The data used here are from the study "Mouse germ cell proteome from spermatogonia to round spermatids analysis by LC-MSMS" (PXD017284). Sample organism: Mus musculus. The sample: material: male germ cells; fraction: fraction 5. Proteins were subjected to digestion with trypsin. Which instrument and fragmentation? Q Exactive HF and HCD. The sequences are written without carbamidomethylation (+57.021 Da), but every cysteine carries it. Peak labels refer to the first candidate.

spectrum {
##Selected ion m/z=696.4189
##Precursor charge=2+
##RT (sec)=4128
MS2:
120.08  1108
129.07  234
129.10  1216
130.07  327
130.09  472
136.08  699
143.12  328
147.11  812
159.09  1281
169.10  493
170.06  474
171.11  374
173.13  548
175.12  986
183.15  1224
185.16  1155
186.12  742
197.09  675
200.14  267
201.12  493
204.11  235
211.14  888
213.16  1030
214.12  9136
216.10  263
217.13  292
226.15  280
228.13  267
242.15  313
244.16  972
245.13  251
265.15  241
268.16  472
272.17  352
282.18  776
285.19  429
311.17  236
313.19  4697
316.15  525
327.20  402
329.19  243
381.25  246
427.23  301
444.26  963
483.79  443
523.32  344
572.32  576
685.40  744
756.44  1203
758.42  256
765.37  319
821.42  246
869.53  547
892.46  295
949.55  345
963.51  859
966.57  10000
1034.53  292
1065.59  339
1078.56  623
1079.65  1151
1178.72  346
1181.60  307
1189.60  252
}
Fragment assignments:
ion	m/z
y1	175.12
internal VL-CO	185.16
a2	186.12
b2-NH3	197.09
internal VL	213.16
b2	214.12
internal LQ	242.15
internal PLA	282.18
a3	285.19
b3	313.19
internal NVL	327.20
y3-H2O	329.19
y4-NH3	427.23
y4	444.26
y9^2	483.79
b5	523.32
y5	572.32
y6	685.40
y7	756.44
y8	869.53
y9-NH3	949.55
y9	966.57
y10	1079.65
y11	1178.72
Ranking:
#1 VNVLPLALQPTAR (secure)
Modified residues: none
Mass error: -4.6 ppm
Observed mass: 1390.823 Da
Residues whose order the peaks leave open: V1-N2, P10-A12
Looks chimeric with: LPFAAAQIGNSFR, 2+, precursor 696.37. Ions: b2 211.14, y7 821.42, y8 892.46, y10 1034.53, y11 1181.60